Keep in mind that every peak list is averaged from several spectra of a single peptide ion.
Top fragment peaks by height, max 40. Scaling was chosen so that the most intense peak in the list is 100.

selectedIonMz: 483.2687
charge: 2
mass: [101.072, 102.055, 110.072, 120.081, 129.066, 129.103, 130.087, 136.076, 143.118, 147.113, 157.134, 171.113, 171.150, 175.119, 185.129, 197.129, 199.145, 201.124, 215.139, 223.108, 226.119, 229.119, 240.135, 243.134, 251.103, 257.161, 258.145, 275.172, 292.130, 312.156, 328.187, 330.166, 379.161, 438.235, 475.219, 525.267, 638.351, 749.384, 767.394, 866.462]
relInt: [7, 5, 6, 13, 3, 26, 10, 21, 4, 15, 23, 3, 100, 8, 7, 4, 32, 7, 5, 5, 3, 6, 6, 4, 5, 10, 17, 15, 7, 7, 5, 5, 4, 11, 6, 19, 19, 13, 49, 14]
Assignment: VVELSYQK, very high
Modifications: none
Molecular formula: C44H72N10O14
Calculated mass: 964.5229 Da
Cleavages seen: 7 of 7
Fragment matches: 101.072 is Imm-Q; 102.055 is Imm-E; 129.103 is y1-H2O; 130.087 is y1-NH3; 136.076 is Imm-Y; 147.113 is y1; 171.150 is a2; 199.145 is b2; 201.124 is int LS; 215.139 is int EL-CO; 223.108 is int SY-CO; 229.119 is int VE; 243.134 is int EL; 251.103 is int SY; 257.161 is y2-H2O; 258.145 is y2-NH3; 275.172 is y2; 292.130 is int YQ; 312.156 is int ELS-H2O; 328.187 is b3; 330.166 is int ELS; 379.161 is int SYQ; 438.235 is y3; 525.267 is y4; 638.351 is y5; 749.384 is y6-H2O; 767.394 is y6; 866.462 is y7

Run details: organism=Escherichia coli. Fragmentation type: HCD.